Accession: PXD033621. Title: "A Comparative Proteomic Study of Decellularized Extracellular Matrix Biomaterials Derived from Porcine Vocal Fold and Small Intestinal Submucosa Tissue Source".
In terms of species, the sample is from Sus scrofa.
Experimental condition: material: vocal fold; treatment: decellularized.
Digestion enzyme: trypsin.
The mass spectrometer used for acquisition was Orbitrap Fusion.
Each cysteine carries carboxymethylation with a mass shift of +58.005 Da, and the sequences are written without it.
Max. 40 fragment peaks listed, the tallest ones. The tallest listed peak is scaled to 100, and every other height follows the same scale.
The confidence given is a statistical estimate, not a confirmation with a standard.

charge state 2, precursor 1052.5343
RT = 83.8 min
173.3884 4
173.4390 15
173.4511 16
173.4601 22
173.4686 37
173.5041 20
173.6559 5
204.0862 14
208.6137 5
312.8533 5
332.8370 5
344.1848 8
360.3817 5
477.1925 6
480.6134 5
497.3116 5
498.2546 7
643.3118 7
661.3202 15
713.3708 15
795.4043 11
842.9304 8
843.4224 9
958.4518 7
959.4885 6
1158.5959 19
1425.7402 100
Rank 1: TELATYPGITVSNVCPGPVK
Conf.: highly likely, 90%
Modifications: only the fixed ones
Calculated mass: 2103.0558 Da
Intensity explained: 46%
Cleavages seen: 5 of 19
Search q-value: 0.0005
Taxon: Sus scrofa
Residues the ladder does not order: T1-L3, A4-Y6, P7-I9, T10-V11, S12-C15, P16-K20
Peak assignments: {"344.1848": "b3", "497.3116": "y5", "498.2546": "b5-H2O", "661.3202": "b6-H2O", "713.3708": "y14++", "958.4518": "y9", "1158.5959": "y11", "1425.7402": "y14"}